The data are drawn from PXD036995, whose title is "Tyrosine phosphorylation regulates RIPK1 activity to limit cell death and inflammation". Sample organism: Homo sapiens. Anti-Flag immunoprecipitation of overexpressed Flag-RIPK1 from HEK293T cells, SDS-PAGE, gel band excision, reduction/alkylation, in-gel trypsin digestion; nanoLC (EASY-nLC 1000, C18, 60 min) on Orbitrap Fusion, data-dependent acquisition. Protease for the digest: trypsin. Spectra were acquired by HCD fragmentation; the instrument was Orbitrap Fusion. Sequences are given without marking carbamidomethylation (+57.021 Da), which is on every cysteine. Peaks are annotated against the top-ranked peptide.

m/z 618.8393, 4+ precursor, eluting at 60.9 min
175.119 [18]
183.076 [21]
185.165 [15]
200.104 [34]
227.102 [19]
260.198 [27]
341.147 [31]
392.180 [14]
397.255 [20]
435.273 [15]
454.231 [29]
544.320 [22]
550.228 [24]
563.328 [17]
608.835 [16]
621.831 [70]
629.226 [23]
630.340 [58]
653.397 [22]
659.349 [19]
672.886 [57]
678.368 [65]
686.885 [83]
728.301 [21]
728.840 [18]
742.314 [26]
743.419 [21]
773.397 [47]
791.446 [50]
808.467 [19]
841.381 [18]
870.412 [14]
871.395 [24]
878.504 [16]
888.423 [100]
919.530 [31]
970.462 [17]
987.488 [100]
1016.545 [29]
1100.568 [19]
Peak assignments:
mz,ion
227.102,internal PE
260.198,y2
341.147,internal PEN
397.255,y3
454.231,internal PENI
544.320,y4
563.328,b5
621.831,b11-NH3²⁺
630.340,b11²⁺
659.349,y5
678.368,b6
686.885,b12²⁺
743.419,b13²⁺
773.397,y6
791.446,b7
870.412,y7-H2O
871.395,y7-NH3
888.423,y7
919.530,b8
970.462,y8-NH3
987.488,y8
1100.568,y9
Candidate: GVIHK(+27.99)DLKPENILVDNDFHIK
Estimated confidence: favoured
Next best: (+27.99)-GVIHKDLKPENILVDNDFHIK - outside chance
These differ only in where the modification sits.
Source protein: Receptor-interacting serine/threonine-protein kinase 1 (RIPK1, Q13546)
Residues: 133-153
Precursor neutral mass: 2471.328 Da